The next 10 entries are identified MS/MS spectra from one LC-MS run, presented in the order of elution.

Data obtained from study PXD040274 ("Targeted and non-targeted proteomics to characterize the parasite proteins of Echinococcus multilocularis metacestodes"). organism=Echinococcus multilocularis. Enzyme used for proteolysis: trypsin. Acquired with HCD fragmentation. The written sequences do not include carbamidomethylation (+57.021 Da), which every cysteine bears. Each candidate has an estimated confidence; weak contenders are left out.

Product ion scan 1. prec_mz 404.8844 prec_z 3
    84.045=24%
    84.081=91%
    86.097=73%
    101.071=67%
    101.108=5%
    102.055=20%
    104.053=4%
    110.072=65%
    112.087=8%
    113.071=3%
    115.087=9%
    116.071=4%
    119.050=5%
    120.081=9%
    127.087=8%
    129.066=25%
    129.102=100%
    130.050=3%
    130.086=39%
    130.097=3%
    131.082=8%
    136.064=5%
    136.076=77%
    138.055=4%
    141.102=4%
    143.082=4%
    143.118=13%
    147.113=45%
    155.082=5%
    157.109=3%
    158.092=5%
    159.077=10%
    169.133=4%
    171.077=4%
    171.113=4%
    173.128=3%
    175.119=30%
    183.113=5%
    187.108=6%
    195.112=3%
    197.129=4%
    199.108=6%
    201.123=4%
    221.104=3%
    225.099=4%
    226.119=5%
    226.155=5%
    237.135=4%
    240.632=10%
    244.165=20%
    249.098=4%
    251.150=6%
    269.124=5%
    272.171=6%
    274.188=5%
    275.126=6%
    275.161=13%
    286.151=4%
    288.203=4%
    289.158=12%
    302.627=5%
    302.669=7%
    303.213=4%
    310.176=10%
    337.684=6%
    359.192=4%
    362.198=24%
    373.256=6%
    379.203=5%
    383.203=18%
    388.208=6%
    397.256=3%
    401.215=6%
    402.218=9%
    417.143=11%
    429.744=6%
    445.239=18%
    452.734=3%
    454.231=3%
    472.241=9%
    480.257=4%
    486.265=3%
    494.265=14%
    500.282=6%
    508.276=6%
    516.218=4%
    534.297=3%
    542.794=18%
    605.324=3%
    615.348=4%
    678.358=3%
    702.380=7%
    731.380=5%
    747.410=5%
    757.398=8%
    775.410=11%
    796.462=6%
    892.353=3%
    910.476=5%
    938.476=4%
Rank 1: GAPERPPPTYK
Match probability: 0.99
Fragment assignments: 84.045 Imm-E-H2O, 84.081 Imm-K-NH3, 101.071 a(2), 101.108 Imm-K, 102.055 Imm-E, 112.087 Imm-R-NH3, 129.066 b(2), 129.102 y(1)-H2O, 130.086 y(1)-NH3, 136.076 Imm-Y, 147.113 y(1), 226.119 b(3), 310.176 y(2), 362.198 y(9)+++, 383.203 internal PER, 429.744 y(7)++, 480.257 internal PERP, 494.265 y(8)++, 508.276 y(4), 542.794 y(9)++, 605.324 y(5), 702.380 y(6)

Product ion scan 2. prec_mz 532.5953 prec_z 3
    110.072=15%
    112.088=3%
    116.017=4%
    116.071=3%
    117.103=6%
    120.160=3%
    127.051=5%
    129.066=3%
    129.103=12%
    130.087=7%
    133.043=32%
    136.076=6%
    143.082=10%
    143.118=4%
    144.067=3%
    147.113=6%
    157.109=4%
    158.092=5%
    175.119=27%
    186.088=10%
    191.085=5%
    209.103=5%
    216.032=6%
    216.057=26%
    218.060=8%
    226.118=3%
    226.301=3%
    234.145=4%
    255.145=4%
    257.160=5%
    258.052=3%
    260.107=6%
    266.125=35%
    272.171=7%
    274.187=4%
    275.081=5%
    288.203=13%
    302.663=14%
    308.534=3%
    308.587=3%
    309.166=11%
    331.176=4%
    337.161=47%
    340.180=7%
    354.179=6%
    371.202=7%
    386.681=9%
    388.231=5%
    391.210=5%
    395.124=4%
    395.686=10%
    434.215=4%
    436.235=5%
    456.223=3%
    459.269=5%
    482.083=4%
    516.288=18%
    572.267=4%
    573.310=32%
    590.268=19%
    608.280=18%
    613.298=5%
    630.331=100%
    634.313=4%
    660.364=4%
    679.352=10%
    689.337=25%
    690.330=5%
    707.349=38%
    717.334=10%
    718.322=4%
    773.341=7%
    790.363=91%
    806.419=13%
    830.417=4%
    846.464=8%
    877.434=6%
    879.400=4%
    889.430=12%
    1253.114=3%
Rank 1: AGHAPSSVVCGGGANVR
Match probability: 0.99
Fragment assignments: 110.072 Imm-H, 112.088 Imm-R-NH3, 129.066 b(2), 133.043 Imm-C(cam), 157.109 y(1)-H2O, 158.092 y(1)-NH3, 175.119 y(1), 186.088 internal AN, 209.103 internal HA, 218.060 internal CG, 257.160 y(2)-NH3, 260.107 internal VC, 266.125 b(3), 274.187 y(2), 275.081 internal CGG, 309.166 a(4), 337.161 b(4), 354.179 b(8)++, 371.202 y(3)-NH3, 388.231 y(3), 395.686 y(8)++, 434.215 b(5), 459.269 y(4), 516.288 y(5), 573.310 y(6), 590.268 b(7)-H2O, 608.280 b(7), 613.298 y(7)-NH3, 630.331 y(7), 679.352 a(8), 689.337 b(8)-H2O, 707.349 b(8), 773.341 y(8)-NH3, 790.363 y(8), 806.419 b(9), 889.430 y(9)

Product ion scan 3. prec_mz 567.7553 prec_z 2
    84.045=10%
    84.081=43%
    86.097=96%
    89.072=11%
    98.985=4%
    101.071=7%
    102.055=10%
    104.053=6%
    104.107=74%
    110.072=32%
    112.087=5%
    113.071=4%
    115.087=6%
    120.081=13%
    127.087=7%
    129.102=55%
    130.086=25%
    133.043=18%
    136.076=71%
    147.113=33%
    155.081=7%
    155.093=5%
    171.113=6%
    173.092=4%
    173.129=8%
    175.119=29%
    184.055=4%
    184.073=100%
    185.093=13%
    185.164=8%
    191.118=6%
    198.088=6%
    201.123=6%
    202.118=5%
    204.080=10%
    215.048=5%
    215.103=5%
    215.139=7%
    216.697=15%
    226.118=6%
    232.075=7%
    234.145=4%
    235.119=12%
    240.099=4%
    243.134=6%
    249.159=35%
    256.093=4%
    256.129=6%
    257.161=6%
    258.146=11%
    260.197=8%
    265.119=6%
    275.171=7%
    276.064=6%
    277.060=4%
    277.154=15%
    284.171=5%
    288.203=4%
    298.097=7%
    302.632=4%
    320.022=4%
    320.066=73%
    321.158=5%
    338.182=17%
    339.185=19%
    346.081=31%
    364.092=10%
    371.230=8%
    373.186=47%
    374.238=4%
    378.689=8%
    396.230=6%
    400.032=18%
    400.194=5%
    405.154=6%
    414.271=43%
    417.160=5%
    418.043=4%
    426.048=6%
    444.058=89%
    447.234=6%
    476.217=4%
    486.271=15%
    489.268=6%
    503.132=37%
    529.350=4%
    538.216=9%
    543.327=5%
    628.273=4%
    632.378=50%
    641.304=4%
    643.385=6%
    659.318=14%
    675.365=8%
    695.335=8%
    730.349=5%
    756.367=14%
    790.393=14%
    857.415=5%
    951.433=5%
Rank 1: [Acetyl]-AACDSVDVQK
Match probability: 0.90
Fragment assignments: 84.045 Imm-Q-NH3, 84.081 Imm-K-NH3, 101.071 Imm-Q, 129.102 y(1)-H2O, 130.086 y(1)-NH3, 133.043 Imm-C(cam), 147.113 y(1), 185.093 b(2), 257.161 y(2)-H2O, 258.146 y(2)-NH3, 275.171 y(2), 338.182 y(6)++, 374.238 y(3), 489.268 y(4), 675.365 y(6), 790.393 y(7)
Probably co-isolated: LYTPPDYHK, charge 2, m/z 567.28; its peaks: 277.154 b(2), 284.171 y(2), 447.234 y(3), 659.318 y(5), 756.367 y(6), 857.415 y(7)

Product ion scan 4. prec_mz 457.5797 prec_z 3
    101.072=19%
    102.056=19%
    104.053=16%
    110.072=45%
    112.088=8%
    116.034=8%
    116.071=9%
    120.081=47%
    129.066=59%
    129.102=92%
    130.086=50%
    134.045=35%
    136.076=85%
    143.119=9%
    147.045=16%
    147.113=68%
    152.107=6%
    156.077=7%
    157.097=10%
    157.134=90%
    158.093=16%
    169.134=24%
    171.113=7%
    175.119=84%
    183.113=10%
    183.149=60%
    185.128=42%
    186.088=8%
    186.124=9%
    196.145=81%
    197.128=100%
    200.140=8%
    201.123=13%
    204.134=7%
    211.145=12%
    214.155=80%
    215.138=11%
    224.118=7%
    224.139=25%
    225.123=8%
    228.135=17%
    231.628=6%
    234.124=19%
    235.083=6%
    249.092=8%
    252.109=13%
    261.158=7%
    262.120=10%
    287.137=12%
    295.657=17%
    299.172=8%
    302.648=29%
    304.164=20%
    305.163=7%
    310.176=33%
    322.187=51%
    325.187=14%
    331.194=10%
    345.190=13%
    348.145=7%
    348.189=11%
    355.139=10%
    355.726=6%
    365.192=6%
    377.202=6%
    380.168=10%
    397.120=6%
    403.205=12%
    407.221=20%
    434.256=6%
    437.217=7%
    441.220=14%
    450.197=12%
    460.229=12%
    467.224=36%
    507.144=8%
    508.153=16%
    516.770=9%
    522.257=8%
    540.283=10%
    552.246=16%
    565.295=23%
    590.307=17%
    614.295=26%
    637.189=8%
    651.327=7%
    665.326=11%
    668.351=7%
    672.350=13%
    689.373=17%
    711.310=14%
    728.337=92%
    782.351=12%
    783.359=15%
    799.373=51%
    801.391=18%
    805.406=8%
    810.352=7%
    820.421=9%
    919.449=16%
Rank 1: QIPINHQVMYK
Match probability: 0.99
Fragment assignments: 101.072 a(1), 104.053 Imm-M, 110.072 Imm-H, 129.102 y(1)-H2O, 130.086 y(1)-NH3, 136.076 Imm-Y, 147.113 y(1), 214.155 a(2), 224.139 b(2)-H2O, 225.123 b(2)-NH3, 310.176 y(2), 325.187 internal PIN, 365.192 internal INH, 377.202 y(9)+++, 380.168 internal NHQ, 403.205 y(6)++, 407.221 b(7)-H2O++, 441.220 y(3), 460.229 y(7)++, 516.770 y(8)++, 540.283 y(4), 565.295 y(9)++, 590.307 internal PINHQ, 651.327 y(5)-NH3, 668.351 y(5), 689.373 internal PINHQV, 805.406 y(6), 919.449 y(7)

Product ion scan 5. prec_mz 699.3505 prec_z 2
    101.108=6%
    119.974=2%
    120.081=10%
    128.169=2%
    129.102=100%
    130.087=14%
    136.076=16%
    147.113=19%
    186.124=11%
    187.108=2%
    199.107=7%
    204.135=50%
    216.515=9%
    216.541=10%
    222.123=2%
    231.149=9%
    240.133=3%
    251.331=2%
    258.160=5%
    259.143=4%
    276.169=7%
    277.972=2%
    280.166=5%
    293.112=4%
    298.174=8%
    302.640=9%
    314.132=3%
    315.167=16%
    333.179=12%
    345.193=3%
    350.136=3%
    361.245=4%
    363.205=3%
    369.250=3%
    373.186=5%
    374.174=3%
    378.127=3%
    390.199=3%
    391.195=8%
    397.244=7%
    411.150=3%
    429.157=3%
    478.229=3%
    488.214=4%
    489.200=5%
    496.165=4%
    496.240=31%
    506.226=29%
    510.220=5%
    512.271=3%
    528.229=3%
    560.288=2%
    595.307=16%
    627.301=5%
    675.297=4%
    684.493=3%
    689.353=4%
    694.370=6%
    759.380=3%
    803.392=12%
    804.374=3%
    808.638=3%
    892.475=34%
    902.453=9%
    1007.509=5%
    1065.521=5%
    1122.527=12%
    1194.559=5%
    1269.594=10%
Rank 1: KFDDPTVVYEGK
Match probability: 0.99
Fragment assignments: 101.108 a(1), 120.081 Imm-F, 129.102 y(1)-H2O, 130.087 y(1)-NH3, 136.076 Imm-Y, 147.113 y(1), 186.124 y(2)-H2O, 187.108 y(2)-NH3, 199.107 internal PT, 204.135 y(2), 258.160 b(2)-H2O, 259.143 b(2)-NH3, 276.169 b(2), 280.166 internal PTV-H2O, 293.112 internal YE, 298.174 internal PTV, 314.132 internal DPT, 315.167 y(3)-H2O, 333.179 y(3), 350.136 internal YEG, 363.205 a(3), 373.186 b(3)-H2O, 374.174 b(3)-NH3, 378.127 internal FDD, 391.195 b(3), 397.244 internal PTVV, 429.157 internal DDPT, 478.229 y(4)-H2O, 488.214 b(4)-H2O, 489.200 b(4)-NH3, 496.240 y(4), 506.226 b(4), 595.307 y(5), 689.353 internal PTVVYE, 694.370 y(6), 803.392 b(7), 892.475 y(8), 902.453 b(8), 1007.509 y(9), 1065.521 b(9), 1122.527 y(10), 1194.559 b(10), 1269.594 y(11)

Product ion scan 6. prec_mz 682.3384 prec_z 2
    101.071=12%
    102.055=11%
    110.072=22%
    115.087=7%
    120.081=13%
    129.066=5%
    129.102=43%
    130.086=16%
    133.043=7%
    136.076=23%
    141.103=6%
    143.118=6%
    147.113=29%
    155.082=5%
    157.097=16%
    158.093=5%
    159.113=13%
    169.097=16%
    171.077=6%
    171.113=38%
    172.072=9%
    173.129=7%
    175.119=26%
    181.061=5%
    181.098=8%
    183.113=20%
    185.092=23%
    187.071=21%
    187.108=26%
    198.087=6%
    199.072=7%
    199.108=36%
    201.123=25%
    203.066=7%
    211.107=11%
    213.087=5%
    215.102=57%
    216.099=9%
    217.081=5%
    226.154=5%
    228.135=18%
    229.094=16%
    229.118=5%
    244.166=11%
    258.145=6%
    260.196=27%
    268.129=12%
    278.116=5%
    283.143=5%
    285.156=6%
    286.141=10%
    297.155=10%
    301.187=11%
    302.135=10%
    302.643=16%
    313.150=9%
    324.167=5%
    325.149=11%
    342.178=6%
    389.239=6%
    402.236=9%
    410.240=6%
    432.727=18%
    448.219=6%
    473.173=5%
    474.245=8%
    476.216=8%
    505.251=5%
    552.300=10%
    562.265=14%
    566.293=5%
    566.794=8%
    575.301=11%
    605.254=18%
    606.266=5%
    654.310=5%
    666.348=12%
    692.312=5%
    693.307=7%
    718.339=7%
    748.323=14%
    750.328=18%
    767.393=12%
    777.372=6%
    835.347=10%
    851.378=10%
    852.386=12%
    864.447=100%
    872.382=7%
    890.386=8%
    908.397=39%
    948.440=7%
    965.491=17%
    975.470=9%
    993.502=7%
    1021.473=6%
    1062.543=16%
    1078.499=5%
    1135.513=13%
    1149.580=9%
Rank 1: VDSPTPTNYELK
Match probability: 0.99
Fragment assignments: 102.055 Imm-E, 129.102 y(1)-H2O, 130.086 y(1)-NH3, 136.076 Imm-Y, 147.113 y(1), 187.108 a(2), 215.102 b(2), 260.196 y(2), 268.129 internal SPT-H2O, 286.141 internal SPT, 302.135 b(3), 313.150 internal PTN, 389.239 y(3), 432.727 y(7)++, 474.245 y(8)-H2O++, 476.216 internal PTNY, 552.300 y(4), 566.293 y(10)-H2O++, 575.301 y(10)++, 605.254 internal PTNYE, 666.348 y(5), 718.339 internal PTNYEL, 767.393 y(6), 864.447 y(7), 965.491 y(8), 1062.543 y(9), 1149.580 y(10)

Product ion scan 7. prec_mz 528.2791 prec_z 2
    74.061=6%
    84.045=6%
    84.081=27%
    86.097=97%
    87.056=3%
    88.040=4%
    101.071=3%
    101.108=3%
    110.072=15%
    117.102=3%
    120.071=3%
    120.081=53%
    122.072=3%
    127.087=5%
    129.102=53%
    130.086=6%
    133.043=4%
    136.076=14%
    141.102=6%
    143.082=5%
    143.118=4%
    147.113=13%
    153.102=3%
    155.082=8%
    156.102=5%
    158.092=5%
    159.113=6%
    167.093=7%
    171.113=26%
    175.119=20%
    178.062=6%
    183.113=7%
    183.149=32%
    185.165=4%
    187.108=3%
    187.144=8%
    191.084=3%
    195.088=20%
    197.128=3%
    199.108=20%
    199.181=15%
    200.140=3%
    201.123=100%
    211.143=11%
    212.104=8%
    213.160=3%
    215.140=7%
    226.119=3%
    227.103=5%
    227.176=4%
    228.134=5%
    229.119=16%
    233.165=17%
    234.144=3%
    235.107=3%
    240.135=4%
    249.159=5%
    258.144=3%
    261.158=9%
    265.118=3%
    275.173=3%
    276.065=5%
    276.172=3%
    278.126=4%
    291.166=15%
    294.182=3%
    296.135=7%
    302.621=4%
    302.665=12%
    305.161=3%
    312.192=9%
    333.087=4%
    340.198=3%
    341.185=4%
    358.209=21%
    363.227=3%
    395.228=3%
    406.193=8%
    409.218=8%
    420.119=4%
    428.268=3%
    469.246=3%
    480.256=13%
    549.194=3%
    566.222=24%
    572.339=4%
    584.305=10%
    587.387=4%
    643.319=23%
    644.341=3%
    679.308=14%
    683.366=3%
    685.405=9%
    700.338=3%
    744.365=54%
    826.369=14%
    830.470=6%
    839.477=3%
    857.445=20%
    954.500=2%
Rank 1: TPITYASFR
Match probability: 0.99
Fragment assignments: 74.061 a(1), 86.097 Imm-L/I, 120.081 Imm-F, 136.076 Imm-Y, 158.092 y(1)-NH3, 171.113 a(2), 175.119 y(1), 199.108 b(2), 294.182 b(3)-H2O, 305.161 y(2)-NH3, 312.192 b(3), 395.228 b(4)-H2O, 409.218 y(3), 469.246 y(8)-NH3++, 480.256 y(4), 643.319 y(5), 744.365 y(6), 857.445 y(7), 954.500 y(8)
Probably co-isolated: DIFICDGSK, charge 2, m/z 527.75; its peaks: 147.113 y(1), 229.119 b(2), 234.144 y(2), 291.166 y(3), 406.193 y(4), 566.222 y(5), 679.308 y(6)

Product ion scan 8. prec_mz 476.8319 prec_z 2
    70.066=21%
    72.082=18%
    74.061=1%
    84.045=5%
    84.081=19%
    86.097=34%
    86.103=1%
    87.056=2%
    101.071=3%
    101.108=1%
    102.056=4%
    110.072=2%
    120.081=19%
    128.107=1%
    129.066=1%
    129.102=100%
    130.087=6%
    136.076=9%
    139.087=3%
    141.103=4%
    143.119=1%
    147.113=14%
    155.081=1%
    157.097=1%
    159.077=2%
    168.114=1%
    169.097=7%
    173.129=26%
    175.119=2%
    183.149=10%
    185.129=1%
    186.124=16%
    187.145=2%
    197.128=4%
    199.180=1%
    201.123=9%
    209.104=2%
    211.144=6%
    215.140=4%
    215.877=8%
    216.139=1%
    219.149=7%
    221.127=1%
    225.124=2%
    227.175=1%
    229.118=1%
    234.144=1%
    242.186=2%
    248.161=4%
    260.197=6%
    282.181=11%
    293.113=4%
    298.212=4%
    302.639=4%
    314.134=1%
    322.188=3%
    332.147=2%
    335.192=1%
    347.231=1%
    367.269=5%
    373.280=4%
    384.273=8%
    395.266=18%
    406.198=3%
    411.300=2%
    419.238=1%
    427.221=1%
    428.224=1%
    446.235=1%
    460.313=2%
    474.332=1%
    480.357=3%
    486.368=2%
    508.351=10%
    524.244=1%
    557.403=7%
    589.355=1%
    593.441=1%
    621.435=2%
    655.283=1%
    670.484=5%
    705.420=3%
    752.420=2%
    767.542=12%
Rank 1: GKPLALILK
Match probability: 0.99
Fragment assignments: 70.066 Imm-P, 84.081 Imm-K-NH3, 86.097 Imm-L/I, 101.108 Imm-K, 129.102 y(1)-H2O, 130.087 y(1)-NH3, 147.113 y(1), 168.114 b(2)-H2O, 169.097 b(2)-NH3, 186.124 b(2), 242.186 y(2)-H2O, 260.197 y(2), 282.181 b(6)-NH3++, 298.212 internal LAL, 347.231 b(7)++, 373.280 y(3), 384.273 y(7)++, 395.266 b(8)-NH3++, 411.300 internal LALI, 486.368 y(4), 508.351 internal PLALI, 557.403 y(5), 621.435 internal PLALIL, 670.484 y(6), 767.542 y(7)

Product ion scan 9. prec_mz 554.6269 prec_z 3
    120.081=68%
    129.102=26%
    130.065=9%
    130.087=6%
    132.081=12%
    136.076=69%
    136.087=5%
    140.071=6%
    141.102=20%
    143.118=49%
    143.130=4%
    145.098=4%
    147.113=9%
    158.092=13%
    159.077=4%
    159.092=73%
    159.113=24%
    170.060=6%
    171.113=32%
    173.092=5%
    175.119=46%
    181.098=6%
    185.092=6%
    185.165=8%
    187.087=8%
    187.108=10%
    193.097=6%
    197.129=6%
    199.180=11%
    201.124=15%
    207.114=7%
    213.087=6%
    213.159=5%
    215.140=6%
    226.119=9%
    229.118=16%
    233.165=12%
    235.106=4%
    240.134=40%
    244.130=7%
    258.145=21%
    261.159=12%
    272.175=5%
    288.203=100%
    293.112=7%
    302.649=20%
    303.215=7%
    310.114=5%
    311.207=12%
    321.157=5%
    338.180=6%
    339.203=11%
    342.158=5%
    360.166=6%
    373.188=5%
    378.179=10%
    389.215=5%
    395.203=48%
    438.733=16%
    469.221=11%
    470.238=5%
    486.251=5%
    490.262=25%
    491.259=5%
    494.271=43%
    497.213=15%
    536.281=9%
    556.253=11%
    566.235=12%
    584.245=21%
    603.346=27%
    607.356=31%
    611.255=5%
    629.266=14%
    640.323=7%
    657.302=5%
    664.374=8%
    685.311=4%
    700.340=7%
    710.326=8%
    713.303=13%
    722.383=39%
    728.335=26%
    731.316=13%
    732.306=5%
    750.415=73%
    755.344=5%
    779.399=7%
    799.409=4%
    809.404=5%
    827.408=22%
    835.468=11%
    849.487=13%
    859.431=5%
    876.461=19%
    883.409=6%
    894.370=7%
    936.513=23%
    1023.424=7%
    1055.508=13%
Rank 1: ATFGHDVVIDLVGYR
Match probability: 0.99
Fragment assignments: 120.081 Imm-F, 136.076 Imm-Y, 145.098 a(2), 158.092 y(1)-NH3, 173.092 b(2), 175.119 y(1), 310.114 internal GHD, 321.157 y(2)-NH3, 338.180 y(2), 342.158 internal FGH, 378.179 y(3)-NH3, 395.203 y(3), 494.271 y(4), 607.356 y(5), 611.255 b(6)-H2O, 629.266 b(6), 700.340 a(7), 710.326 b(7)-H2O, 722.383 y(6), 728.335 b(7), 799.409 a(8), 827.408 b(8), 835.468 y(7), 1055.508 b(10)
Probably co-isolated: ETFHSFYELWPDKFQNK, charge 4, m/z 554.77; its peaks: 147.113 y(1), 389.215 y(3), 536.281 y(4), 664.374 y(5), 779.399 y(6), 876.461 y(7)

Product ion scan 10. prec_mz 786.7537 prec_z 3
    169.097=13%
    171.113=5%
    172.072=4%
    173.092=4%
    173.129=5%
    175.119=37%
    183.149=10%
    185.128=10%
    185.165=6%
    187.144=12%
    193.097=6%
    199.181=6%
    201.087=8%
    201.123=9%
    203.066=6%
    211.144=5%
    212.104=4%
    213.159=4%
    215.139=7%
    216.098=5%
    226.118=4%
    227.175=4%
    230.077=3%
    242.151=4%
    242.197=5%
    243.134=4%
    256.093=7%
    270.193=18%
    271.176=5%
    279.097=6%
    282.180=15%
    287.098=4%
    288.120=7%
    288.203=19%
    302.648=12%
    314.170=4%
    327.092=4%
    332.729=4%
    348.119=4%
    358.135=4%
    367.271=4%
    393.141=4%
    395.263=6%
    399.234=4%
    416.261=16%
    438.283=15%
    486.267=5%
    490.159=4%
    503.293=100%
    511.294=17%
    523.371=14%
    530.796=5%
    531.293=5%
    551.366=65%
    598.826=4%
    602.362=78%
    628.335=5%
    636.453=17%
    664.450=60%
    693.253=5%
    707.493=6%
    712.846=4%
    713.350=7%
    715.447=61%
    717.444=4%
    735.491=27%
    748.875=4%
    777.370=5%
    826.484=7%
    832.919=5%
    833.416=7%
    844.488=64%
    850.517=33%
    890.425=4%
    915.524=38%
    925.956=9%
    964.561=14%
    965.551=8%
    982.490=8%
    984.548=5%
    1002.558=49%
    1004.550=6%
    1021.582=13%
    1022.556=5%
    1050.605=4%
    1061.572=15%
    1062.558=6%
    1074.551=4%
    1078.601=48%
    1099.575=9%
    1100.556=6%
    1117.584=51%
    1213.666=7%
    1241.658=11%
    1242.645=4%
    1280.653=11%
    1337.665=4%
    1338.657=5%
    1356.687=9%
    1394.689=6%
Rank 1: RLPAIIADNGGYDSAELVSQLR
Match probability: 0.99
Fragment assignments: 169.097 internal PA, 172.072 internal NG, 173.092 internal AE-CO, 175.119 y(1), 183.149 internal LP-CO, 185.128 internal AI, 185.165 internal LV-CO, 199.181 internal II-CO, 201.087 internal AE, 203.066 internal DS, 211.144 internal LP, 213.159 internal LV, 215.139 internal EL-CO, 216.098 internal SQ, 227.175 internal II, 230.077 internal DN, 242.151 internal QL, 242.197 a(2), 243.134 internal EL, 270.193 b(2), 271.176 y(2)-NH3, 279.097 internal YD, 282.180 internal LPA, 287.098 internal DNG, 288.120 internal SAE, 288.203 y(2), 314.170 internal AEL, 332.729 b(6)++, 358.135 internal ADNG, 393.141 internal GGYD, 395.263 internal LPAI, 399.234 y(3)-NH3, 416.261 y(3), 438.283 b(4), 486.267 y(4)-NH3, 503.293 y(4), 511.294 b(10)++, 523.371 a(5), 530.796 b(11)-H2O++, 531.293 b(11)-NH3++, 551.366 b(5), 602.362 y(5), 636.453 a(6), 664.450 b(6), 707.493 a(7), 715.447 y(6), 735.491 b(7), 748.875 b(15)-H2O++, 826.484 y(7)-H2O, 844.488 y(7), 850.517 b(8), 915.524 y(8), 964.561 b(9), 984.548 y(9)-H2O, 1002.558 y(9), 1004.550 b(10)-NH3, 1021.582 b(10), 1050.605 a(11), 1061.572 b(11)-NH3, 1078.601 b(11), 1099.575 y(10)-H2O, 1100.556 y(10)-NH3, 1117.584 y(10), 1213.666 a(12), 1241.658 b(12), 1280.653 y(11), 1337.665 y(12), 1338.657 y(12) iso1, 1356.687 b(13), 1394.689 y(13)